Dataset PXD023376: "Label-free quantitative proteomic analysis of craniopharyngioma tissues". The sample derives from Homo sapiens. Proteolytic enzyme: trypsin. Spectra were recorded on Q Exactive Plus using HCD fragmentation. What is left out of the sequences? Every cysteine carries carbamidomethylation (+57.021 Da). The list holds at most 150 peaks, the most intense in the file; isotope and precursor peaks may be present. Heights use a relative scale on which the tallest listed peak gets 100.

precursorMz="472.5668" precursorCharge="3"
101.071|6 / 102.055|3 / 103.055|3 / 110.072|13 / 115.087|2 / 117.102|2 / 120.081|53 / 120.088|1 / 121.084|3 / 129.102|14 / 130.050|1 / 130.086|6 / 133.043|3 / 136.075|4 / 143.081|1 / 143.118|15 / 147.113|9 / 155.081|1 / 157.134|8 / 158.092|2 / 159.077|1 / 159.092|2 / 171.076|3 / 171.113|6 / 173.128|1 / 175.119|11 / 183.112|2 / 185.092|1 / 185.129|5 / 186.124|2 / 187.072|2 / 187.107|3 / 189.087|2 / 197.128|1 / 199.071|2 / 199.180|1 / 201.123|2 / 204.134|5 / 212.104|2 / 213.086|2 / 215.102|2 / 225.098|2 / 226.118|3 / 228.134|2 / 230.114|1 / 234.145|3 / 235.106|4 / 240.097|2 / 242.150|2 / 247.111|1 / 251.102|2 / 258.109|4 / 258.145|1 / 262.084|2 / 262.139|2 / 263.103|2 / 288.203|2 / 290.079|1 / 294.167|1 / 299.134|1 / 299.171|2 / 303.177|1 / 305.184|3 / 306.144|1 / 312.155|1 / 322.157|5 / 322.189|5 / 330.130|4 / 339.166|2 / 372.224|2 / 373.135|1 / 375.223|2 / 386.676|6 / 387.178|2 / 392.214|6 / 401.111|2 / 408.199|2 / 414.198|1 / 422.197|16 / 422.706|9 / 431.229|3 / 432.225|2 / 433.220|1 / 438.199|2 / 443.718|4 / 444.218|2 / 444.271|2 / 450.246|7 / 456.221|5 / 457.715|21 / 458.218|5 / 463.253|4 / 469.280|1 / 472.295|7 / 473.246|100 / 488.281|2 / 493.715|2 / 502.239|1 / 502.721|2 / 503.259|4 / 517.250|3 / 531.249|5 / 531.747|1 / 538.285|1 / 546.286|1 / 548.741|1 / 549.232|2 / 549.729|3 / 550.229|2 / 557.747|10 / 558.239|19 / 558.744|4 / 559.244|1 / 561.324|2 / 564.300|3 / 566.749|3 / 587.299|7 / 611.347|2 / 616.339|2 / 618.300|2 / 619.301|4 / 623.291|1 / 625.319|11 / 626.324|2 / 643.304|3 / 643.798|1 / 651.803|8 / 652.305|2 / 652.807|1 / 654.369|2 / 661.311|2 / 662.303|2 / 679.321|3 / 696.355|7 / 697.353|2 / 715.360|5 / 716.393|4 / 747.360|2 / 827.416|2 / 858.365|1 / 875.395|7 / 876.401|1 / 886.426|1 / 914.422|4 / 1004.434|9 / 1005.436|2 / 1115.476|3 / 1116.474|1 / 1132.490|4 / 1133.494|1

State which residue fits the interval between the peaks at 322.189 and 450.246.
A difference of 128.057 is observed; it matches glutamine (Q), residue mass 128.059.

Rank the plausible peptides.
1) IGIQECQHQFR (85%)
2) LGIQECQHQFR (15%)
The I/L forms fit the peaks equally well.

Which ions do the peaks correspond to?
101.071: immonium Q | 102.055: immonium E | 110.072: immonium H | 120.081: immonium F | 121.084: immonium F iso1 | 133.043: immonium C(cam) | 143.118: a2 | 158.092: y1-NH3 | 171.113: b2 | 175.119: y1 | 299.171: int(GIQ) | 322.189: y2 | 433.220: y3-NH3 | 438.199: y6 2+ | 450.246: y3 | 493.715: y7-H2O 2+ | 502.721: y7 2+ | 557.747: y8-H2O 2+ | 558.239: y8-NH3 2+ | 558.744: y8-NH3 2+ iso1 | 559.244: y8-NH3 2+ iso2 | 566.749: y8 2+ | 587.299: y4 | 623.291: y9 2+ | 651.803: y10 2+ | 652.305: y10 2+ iso1 | 652.807: y10 2+ iso2 | 715.360: y5 | 858.365: y6-NH3 | 875.395: y6 | 876.401: y6 iso1 | 1004.434: y7 | 1005.436: y7 iso1 | 1115.476: y8-NH3 | 1116.474: y8-NH3 iso1 | 1132.490: y8 | 1133.494: y8 iso1
Probable co-eluting peptide: HRHPDEAAFFDTASTGK/4 at m/z 472.48, with 147.113: y1 | 204.134: y2 | 294.167: b2 | 305.184: y3 | 392.214: y4 | 431.229: b3 | 463.253: y5 | 564.300: y6 | 643.304: b5 | 679.321: y7 | 914.422: b8